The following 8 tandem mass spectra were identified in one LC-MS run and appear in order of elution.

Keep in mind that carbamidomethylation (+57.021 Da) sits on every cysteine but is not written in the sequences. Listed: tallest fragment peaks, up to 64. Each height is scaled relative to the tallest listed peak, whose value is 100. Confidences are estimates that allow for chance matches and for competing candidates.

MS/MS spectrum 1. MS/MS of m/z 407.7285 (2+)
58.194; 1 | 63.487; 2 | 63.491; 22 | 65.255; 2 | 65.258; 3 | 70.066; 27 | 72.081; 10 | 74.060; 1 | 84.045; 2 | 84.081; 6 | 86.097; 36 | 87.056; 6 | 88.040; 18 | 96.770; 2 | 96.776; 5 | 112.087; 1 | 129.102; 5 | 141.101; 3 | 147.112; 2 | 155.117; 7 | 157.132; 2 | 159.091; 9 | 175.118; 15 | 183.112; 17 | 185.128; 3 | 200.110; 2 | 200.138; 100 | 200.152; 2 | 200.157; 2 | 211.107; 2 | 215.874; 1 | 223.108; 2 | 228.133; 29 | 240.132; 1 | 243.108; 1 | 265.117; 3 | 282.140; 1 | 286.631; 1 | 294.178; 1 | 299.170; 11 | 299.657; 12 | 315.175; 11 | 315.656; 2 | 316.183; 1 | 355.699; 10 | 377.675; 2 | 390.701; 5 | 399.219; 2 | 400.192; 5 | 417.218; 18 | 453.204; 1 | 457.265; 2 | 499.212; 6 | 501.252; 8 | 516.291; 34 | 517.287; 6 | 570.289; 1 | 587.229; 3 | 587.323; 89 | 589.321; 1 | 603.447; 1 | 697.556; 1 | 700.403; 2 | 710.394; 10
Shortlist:
#1 NLAVNQR (very likely)
Error: -4.0 ppm | Bonds covered: 5 of 6 | Measured neutral mass: 813.442 Da
Peak assignments:
- 200.14: a2
- 587.32: y5
- 86.10: L/I immonium
- 516.29: y4
- 228.13: b2
- 417.22: y3
- 175.12: y1
- 299.17: b3
- 72.08: V immonium
- 87.06: a1
- 400.19: y3-NH3
- 185.13: int(LA)
- 157.13: int(LA-CO)
- 700.40: y6
- 211.11: b2-NH3
- 84.05: Q-NH3 immonium
- 399.22: parent-NH3^2+
- 243.11: int(NQ)
- 282.14: b3-NH3
- 112.09: R-NH3 immonium

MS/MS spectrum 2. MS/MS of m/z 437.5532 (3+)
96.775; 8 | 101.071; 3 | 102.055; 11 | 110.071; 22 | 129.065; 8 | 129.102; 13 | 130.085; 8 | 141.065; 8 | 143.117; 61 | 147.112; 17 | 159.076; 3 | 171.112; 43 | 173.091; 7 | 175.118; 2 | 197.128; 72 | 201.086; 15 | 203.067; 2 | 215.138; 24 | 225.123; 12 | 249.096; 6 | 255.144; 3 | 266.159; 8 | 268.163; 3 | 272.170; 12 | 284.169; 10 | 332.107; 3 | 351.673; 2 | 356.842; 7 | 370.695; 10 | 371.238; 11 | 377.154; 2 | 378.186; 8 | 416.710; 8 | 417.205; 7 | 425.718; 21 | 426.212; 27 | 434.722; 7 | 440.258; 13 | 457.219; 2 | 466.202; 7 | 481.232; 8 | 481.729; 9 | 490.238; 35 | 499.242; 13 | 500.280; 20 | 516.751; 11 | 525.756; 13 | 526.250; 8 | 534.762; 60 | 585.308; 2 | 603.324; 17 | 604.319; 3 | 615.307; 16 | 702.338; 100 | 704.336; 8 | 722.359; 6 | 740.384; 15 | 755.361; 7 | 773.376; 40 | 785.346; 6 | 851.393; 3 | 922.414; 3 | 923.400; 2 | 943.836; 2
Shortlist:
#1 ELAEQHYGVHK (near certain)
Error: -2.8 ppm | Bonds covered: 8 of 10 | Measured neutral mass: 1309.638 Da
Peak assignments:
- 534.76: y9^2+
- 490.24: y8-H2O^2+
- 426.21: y7-NH3^2+
- 215.14: a2
- 110.07: H immonium
- 603.32: y5
- 147.11: y1
- 740.38: y6
- 440.26: y4
- 499.24: y8^2+
- 129.10: y1-H2O
- 525.76: y9-H2O^2+
- 225.12: b2-H2O
- 102.06: a1
- 370.70: y6^2+
- 284.17: y2
- 130.09: y1-NH3
- 266.16: y2-H2O
- 526.25: y9-NH3^2+
- 466.20: int(AEQH)
- 434.72: y7^2+
- 356.84: y9^3+
- 101.07: Q immonium
- 457.22: int(HYGV)

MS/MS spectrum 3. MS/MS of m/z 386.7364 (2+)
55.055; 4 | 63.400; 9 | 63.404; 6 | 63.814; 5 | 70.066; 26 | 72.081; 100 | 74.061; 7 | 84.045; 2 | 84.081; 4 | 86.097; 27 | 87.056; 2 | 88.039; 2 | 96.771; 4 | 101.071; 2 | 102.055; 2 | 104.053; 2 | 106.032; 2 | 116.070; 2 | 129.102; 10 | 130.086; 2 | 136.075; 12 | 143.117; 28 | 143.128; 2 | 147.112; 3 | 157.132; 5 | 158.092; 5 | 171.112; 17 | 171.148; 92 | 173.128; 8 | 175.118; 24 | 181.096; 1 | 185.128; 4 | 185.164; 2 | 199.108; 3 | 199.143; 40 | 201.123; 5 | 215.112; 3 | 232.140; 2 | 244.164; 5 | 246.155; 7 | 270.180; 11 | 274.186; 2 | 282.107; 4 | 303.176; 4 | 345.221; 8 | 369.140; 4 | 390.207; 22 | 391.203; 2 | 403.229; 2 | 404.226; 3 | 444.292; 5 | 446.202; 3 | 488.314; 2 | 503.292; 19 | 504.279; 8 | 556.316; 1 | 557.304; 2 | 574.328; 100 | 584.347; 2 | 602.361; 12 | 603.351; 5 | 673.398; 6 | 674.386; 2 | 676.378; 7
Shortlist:
#1 VVALSAGR (near certain)
Error: -2.6 ppm | Bonds covered: 7 of 7 | Measured neutral mass: 771.458 Da
Peak assignments:
- 72.08: V immonium
- 574.33: y6
- 171.15: a2
- 199.14: b2
- 143.12: int(VA-CO)
- 86.10: L/I immonium
- 175.12: y1
- 390.21: y4
- 503.29: y5
- 171.11: int(VA)
- 270.18: b3
- 173.13: int(LS-CO)
- 673.40: y7
- 201.12: int(LS)
- 158.09: y1-NH3
- 157.13: int(AL-CO)
- 303.18: y3
- 185.13: int(AL)
- 215.11: y2-NH3
- 232.14: y2
- 557.30: y6-NH3
- 556.32: y6-H2O

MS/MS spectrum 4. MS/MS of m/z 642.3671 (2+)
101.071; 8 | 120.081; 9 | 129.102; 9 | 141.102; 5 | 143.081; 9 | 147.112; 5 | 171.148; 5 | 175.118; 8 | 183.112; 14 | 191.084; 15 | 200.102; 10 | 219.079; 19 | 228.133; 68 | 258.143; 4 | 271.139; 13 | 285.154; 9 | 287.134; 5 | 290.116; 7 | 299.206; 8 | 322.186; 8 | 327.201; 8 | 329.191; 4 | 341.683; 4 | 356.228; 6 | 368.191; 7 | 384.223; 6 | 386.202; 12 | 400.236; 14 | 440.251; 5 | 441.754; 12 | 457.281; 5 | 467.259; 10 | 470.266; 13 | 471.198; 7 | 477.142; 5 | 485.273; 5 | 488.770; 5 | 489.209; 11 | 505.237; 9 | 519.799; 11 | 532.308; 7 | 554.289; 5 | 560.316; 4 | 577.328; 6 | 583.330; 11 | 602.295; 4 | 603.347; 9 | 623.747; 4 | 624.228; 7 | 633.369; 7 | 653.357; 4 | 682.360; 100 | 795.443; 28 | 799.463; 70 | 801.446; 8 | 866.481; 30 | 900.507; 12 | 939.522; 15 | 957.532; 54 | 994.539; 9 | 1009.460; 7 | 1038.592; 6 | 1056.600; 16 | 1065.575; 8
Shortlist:
#1 GAVVGTPVASAQVK (near certain)
Error: -3.8 ppm | Bonds covered: 7 of 13 | Measured neutral mass: 1282.720 Da
Peak assignments:
- 799.46: y8
- 228.13: b3
- 957.53: y10
- 1056.60: y11
- 939.52: y10-H2O
- 400.24: y8^2+
- 470.27: y10-H2O^2+
- 386.20: int(SAQV)
- 441.75: y9-H2O^2+
- 900.51: y9
- 519.80: y11-H2O^2+
- 467.26: b6-H2O
- 200.10: int(AQ)
- 603.35: y6
- 129.10: y1-H2O
- 327.20: b4
- 299.21: a4
- 101.07: a2
- 532.31: y5
- 356.23: y3-H2O
- 1038.59: y11-H2O
- 384.22: b5
- 485.27: b6
- 147.11: y1
- 554.29: int(PVASAQ)
- 287.13: int(SAQ)
- 258.14: int(VGT)

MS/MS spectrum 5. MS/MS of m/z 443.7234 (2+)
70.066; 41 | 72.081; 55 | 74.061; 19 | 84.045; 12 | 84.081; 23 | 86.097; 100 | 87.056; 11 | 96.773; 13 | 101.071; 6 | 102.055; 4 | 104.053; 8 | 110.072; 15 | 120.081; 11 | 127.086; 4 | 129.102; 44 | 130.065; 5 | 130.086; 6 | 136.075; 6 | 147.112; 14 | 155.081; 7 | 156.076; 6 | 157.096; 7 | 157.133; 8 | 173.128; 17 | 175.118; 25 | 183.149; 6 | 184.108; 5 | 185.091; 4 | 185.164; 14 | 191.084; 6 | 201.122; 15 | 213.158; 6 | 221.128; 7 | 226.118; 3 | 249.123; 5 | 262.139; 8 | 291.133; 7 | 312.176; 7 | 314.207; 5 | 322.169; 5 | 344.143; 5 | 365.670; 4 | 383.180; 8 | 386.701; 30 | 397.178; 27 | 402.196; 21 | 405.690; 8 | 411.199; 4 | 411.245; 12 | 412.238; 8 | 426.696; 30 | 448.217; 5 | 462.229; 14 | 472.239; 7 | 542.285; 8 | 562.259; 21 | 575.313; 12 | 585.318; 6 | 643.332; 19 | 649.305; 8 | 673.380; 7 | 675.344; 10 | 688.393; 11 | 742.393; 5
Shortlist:
#1 NPLNWDK (near certain)
Error: -2.5 ppm | Bonds covered: 6 of 6 | Measured neutral mass: 885.432 Da
Peak assignments:
- 86.10: L/I immonium
- 129.10: y1-H2O
- 70.07: P immonium
- 386.70: y6^2+
- 84.08: K-NH3 immonium
- 562.26: y4
- 147.11: y1
- 87.06: a1
- 675.34: y5
- 262.14: y2
- 130.09: y1-NH3
- 448.22: y3
- 184.11: a2

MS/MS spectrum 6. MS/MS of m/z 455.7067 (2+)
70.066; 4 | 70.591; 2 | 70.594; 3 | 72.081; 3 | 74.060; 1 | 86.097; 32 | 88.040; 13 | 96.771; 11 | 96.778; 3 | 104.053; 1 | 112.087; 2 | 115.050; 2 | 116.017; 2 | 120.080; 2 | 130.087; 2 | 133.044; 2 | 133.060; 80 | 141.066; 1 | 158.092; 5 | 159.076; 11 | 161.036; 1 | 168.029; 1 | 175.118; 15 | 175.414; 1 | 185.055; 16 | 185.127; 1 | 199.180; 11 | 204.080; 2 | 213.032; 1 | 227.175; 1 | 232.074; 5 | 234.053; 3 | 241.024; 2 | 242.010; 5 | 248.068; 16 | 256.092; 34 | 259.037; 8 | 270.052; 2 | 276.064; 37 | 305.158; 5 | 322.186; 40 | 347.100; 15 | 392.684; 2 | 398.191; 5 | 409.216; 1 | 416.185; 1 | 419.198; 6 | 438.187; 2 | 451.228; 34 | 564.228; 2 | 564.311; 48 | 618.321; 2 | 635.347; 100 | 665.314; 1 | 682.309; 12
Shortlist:
#1 DCAIEFR (near certain)
Error: -2.9 ppm | Bonds covered: 6 of 6 | Measured neutral mass: 909.399 Da
Peak assignments:
- 635.35: y5
- 564.31: y4
- 322.19: y2
- 276.06: b2
- 451.23: y3
- 86.10: L/I immonium
- 248.07: a2
- 175.12: y1
- 347.10: b3
- 88.04: a1
- 158.09: y1-NH3
- 398.19: y6^2+
- 305.16: y2-NH3
- 232.07: int(CA)
- 133.04: C(cam) immonium
- 112.09: R-NH3 immonium
- 120.08: F immonium
- 618.32: y5-NH3
- 204.08: int(CA-CO)
- 185.13: int(AI)

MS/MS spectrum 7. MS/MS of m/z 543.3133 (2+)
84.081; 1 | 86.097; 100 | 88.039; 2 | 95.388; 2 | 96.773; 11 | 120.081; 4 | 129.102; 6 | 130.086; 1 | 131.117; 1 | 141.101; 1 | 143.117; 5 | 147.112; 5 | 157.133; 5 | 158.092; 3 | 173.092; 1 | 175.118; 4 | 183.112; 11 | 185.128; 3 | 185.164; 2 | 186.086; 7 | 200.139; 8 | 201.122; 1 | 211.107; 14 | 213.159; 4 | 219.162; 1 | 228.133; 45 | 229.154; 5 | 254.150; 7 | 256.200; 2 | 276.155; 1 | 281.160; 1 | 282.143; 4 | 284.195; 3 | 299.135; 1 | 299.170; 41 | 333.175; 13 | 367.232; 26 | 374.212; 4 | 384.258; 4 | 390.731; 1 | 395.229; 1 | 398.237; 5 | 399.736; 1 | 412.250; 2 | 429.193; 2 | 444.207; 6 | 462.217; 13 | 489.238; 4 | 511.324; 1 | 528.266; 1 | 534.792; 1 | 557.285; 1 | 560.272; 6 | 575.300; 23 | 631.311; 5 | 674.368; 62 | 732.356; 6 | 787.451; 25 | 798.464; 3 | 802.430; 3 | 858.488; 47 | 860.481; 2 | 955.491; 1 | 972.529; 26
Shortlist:
#1 INAIVIEGEK (near certain)
Error: -0.7 ppm | Bonds covered: 9 of 9 | Measured neutral mass: 1084.612 Da
Peak assignments:
- 86.10: L/I immonium
- 674.37: y6
- 858.49: y8
- 228.13: b2
- 299.17: b3
- 972.53: y9
- 787.45: y7
- 575.30: y5
- 211.11: b2-NH3
- 333.18: y3
- 462.22: y4
- 200.14: a2
- 186.09: int(NA)
- 129.10: y1-H2O
- 444.21: y4-H2O
- 147.11: y1
- 157.13: int(AI-CO)
- 398.24: int(NAIV)
- 213.16: int(IV)
- 384.26: a4
- 282.14: b3-NH3
- 284.20: int(AIV)
- 185.13: int(AI)
- 158.09: int(NA-CO)
- 412.25: b4
- 429.19: int(IEGE)
- 185.16: int(IV-CO)
- 130.09: y1-NH3
- 84.08: K-NH3 immonium
- 281.16: b3-H2O
- 395.23: b4-NH3
- 557.29: y5-H2O
- 534.79: parent-NH3^2+
- 276.16: y2
- 511.32: b5

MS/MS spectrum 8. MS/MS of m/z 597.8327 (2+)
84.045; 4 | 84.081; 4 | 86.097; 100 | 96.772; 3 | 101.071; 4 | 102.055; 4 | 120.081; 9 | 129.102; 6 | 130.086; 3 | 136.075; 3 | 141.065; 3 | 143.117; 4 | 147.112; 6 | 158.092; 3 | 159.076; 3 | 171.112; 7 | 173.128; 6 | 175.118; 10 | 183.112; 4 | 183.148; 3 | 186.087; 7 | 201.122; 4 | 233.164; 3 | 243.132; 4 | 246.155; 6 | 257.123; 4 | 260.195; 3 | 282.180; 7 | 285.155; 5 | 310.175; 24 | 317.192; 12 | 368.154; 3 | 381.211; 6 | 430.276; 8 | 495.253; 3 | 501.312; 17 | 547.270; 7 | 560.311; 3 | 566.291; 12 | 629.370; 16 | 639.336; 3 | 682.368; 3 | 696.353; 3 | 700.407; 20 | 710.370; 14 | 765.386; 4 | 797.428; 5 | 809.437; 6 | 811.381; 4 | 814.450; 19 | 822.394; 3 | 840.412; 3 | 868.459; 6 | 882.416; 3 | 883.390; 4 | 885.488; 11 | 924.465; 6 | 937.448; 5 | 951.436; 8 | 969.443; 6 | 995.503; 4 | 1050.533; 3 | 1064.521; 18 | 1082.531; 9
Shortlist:
#1 (-17.03)-QVVANAQALAAR (near certain)
Error: -0.7 ppm | Bonds covered: 9 of 11 | Measured neutral mass: 1193.651 Da
Peak assignments:
- 86.10: L/I immonium
- 310.18: b3
- 700.41: y7
- 814.45: y8
- 501.31: y5
- 629.37: y6
- 317.19: y3
- 566.29: b6
- 885.49: y9
- 175.12: y1
- 430.28: y4
- 171.11: int(VA)
- 282.18: a3
- 186.09: int(AN)
- 246.16: y2
- 381.21: b4
- 868.46: y9-NH3
- 285.16: int(VAN)
- 797.43: y8-NH3
- 765.39: b8
- 143.12: int(VA-CO)
- 84.05: a1
- 101.07: Q immonium
- 257.12: int(ANA)
- 183.11: a2
- 495.25: b5
- 158.09: y1-NH3

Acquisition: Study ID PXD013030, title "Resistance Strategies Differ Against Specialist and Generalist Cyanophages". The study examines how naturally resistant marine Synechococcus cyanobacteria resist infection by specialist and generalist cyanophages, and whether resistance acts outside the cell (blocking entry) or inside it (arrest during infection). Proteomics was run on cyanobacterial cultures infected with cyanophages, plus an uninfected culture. Sample conditions: organism: Synechococcus; treatment: cyanophage infection. The proteins were cleaved with trypsin. Acquired on Q Exactive with HCD.